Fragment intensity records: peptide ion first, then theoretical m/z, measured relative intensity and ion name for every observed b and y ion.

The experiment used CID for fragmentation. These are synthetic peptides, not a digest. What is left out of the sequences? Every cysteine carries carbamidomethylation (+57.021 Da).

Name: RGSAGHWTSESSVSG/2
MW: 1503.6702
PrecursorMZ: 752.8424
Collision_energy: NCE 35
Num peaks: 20
427.207 69 b8++
429.220 34 b5
436.204 34 y5
535.244 586 b10++
538.736 34 y10++
565.246 34 y6
566.279 413 b6
567.247 69 y11++
578.760 655 b11++
622.276 758 b12++
652.278 69 y7
671.810 792 b13++
715.326 999 b14++
853.406 344 b8
939.405 138 y9
940.438 172 b9
1069.481 344 b10
1076.464 34 y10
1156.513 103 b11
1243.545 69 b12

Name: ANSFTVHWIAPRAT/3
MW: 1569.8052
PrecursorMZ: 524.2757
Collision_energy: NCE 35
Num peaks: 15
186.087 70 b2
258.150 20 y5++
273.119 20 b3
407.732 40 y7++
444.257 180 y4
476.262 100 y8++
515.294 230 y5
564.285 70 b10++
576.320 290 y10++
628.378 60 y6
649.854 260 y11++
693.370 999 y12++
726.381 10 b13++
750.391 40 y13++
814.457 40 y7

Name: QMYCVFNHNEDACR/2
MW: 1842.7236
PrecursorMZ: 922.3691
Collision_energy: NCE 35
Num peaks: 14
406.187 714 y3
521.214 143 y4
650.256 285 y5
711.288 285 y11++
764.299 571 y6
792.820 714 y12++
829.337 143 b6
858.340 571 y13++
901.358 714 y7
1015.401 714 y8
1162.469 999 y9
1261.538 143 y10
1421.568 571 y11
1438.551 285 b11

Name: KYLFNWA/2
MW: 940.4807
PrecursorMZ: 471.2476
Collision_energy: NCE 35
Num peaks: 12
276.134 400 y2
276.663 61 b4++
292.166 108 b2
390.177 353 y3
405.250 738 b3
426.724 999 b6++
537.246 415 y4
552.318 553 b4
650.330 184 y5
666.361 615 b5
813.393 46 y6
852.440 753 b6

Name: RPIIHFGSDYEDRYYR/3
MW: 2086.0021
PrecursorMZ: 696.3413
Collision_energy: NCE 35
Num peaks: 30
309.198 20 b5++
329.177 280 y4++
338.182 20 y2
386.690 160 y5++
411.243 10 b7++
454.759 20 b8++
480.329 40 b4
501.246 60 y3
512.272 40 b9++
532.743 999 y7++
590.257 20 y8++
617.388 70 b5
657.347 30 y4
658.325 20 b11++
662.284 30 y10++
735.818 30 y11++
764.457 10 b6
772.374 10 y5
793.889 20 b13++
804.347 60 y12++
860.889 60 y13++
875.421 20 b14++
908.510 20 b8
917.431 40 y14++
956.952 110 b15++
965.958 559 y15++
1023.537 330 b9
1064.480 20 y7
1315.643 40 b11
1430.670 80 b12

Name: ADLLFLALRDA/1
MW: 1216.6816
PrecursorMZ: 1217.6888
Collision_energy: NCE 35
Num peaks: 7
673.392 20 b6
744.429 30 b7
918.541 10 y8
1013.614 80 b9
1031.625 999 y9
1128.641 140 b10
1146.652 140 y10